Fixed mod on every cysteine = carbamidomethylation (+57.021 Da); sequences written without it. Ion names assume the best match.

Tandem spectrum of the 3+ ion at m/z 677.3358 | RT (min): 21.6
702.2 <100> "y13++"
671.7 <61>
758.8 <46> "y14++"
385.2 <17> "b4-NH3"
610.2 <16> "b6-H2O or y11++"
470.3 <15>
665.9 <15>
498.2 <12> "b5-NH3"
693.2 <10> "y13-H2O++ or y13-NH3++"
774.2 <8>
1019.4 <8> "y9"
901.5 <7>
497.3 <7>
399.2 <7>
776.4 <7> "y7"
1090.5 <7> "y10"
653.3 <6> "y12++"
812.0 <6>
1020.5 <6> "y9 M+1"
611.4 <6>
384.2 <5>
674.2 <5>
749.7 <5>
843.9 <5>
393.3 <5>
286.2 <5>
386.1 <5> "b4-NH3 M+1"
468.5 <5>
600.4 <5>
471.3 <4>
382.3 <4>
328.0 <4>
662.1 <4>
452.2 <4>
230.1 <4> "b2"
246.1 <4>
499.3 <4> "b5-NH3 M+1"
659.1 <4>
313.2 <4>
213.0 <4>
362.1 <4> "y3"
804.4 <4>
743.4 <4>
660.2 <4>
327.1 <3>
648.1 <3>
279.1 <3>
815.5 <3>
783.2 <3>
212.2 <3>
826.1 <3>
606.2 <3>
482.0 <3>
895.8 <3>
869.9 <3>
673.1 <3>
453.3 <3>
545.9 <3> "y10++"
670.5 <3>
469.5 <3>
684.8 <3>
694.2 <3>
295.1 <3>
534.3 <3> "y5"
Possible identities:
#1 QTDGIIPSQAGWNKGDSQK, very high, 99%
Chemical formula: C86H136N26O31 | Calculated monoisotopic mass: 2028.9865 Da | Species: Caenorhabditis elegans | Residues whose order the peaks leave open: Q1-T2, D3-I5, S8-Q9, G11-W12, N13-K14, G15-D16, S17-K19

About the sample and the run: Biological source: Caenorhabditis elegans. Recorded for this sample: strain: N2; genotype: wild type; material: whole worms; time: young adult; extract: amyloid enrichment (water-recovered, NaCl-precipitated insoluble fraction). Enzyme used for proteolysis: trypsin. The instrument was Orbitrap Fusion Lumos, and the fragmentation method was HCD. Low-resolution MS/MS; allow 0.5 m/z on fragment masses.